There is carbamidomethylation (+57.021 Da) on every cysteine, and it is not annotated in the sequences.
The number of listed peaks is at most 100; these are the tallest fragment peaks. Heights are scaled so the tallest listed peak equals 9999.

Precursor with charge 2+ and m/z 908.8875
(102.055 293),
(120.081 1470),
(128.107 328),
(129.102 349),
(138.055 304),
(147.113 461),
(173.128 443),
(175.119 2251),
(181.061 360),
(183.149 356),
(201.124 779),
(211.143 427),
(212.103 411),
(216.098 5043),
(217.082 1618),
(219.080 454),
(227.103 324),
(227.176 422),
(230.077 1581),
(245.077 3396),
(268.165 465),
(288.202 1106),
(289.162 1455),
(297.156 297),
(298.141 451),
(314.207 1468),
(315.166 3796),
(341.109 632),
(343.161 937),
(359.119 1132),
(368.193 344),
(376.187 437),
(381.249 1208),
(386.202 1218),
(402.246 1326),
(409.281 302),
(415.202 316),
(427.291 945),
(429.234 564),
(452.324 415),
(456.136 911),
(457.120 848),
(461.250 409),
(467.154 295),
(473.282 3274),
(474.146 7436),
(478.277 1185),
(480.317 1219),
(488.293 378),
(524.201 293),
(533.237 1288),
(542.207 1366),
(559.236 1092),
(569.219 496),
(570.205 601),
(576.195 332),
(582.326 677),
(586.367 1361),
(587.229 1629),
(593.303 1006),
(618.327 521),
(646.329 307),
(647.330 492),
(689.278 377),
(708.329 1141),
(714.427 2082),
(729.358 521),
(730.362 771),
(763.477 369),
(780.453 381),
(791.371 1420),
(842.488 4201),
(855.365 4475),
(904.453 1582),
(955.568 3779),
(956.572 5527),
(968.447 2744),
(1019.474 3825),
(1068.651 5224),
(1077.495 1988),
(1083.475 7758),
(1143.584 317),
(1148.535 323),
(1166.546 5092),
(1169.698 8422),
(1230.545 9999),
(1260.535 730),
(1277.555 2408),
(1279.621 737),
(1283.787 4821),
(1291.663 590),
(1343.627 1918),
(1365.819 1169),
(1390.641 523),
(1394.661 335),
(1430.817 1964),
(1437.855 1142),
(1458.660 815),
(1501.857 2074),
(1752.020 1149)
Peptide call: DENDLFDIM[Oxidation]DDW[Trp->Kynurenin]LR
Estimated confidence: 90%
Other candidates: none
PTMs: oxidation on M9 and oxidation to kynurenine on W12 | Monoisotopic mass: 1815.7621 Da | Explained intensity: 45% | Protein: Photosystem II D2 protein (psbD, Q3C1I4) | Protein positions: 11-24 | Neutral mass: 1815.760 Da | Order taken from the database: D1-E2
What each peak is: 102.055 E immonium, 120.081 F immonium, 175.119 y1, 217.082 a2, 245.077 b2, 288.202 y2, 341.109 b3-18, 343.161 internal-NDL, 359.119 b3, 376.187 internal-DLF, 456.136 b4-18, 457.120 b4-17, 461.250 y3-17, 474.146 b4, 478.277 y3, 533.237 y8-18^2, 559.236 a5, 569.219 b5-18, 570.205 b5-17, 587.229 b5, 593.303 y4, 708.329 y5, 791.371 y6-64, 855.365 y6, 904.453 y7-64, 968.447 y7, 1019.474 y8-64, 1083.475 y8, 1166.546 y9-64, 1230.545 y9, 1279.621 y10-64, 1343.627 y10, 1394.661 y11-64, 1458.660 y11

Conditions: Species: Nicotiana benthamiana. Conditions of this sample: material: leaf nuclear fractions and isolated Cajal bodies; extract: fluorescence-activated sorted nuclei and particles, crosslink reversed; method: label-free, Orbitrap Exploris 480, top20 HCD; pooled peak list. Peptides were generated by digestion with trypsin. The peak lists were processed by MaxQuant, which moves fragments of known charge to their 1+ m/z.